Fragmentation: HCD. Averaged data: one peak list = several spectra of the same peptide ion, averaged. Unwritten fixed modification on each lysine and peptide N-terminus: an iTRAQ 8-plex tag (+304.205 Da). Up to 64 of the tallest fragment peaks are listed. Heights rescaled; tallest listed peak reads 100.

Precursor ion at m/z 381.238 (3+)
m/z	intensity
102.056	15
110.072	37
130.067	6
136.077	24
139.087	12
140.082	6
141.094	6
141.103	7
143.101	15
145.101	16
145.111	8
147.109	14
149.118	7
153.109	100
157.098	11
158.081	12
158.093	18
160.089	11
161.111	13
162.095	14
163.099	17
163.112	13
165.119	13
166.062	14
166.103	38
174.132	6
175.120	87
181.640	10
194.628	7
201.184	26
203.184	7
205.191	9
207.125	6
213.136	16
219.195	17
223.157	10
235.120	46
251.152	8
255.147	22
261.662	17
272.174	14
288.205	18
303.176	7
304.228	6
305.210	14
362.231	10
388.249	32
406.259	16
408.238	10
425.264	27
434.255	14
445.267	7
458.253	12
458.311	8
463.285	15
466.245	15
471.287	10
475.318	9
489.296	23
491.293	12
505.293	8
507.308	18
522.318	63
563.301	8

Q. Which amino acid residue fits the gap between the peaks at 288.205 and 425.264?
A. The gap equals 137.059 and corresponds to histidine (H), which has a residue mass of 137.059.

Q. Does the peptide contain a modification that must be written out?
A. No reportable modification.

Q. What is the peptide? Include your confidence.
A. TTLPHIR, probability 99%

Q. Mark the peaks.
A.
110.072,Imm-H
158.093,y1-NH3
175.120,y1
213.136,y3²⁺
261.662,y4²⁺
288.205,y2
305.210,cleaved tag
406.259,b1
408.238,y3-NH3
425.264,y3
489.296,b2-H2O
505.293,y4-NH3
507.308,b2
522.318,y4

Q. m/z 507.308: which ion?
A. Ion b2 is the peak at m/z 507.308: the first 2 residues (TT), charge 1+.

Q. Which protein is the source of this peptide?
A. DNA mismatch repair protein MutS (mutS, P23909), residues 250 to 256.

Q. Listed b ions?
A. b1 and b2.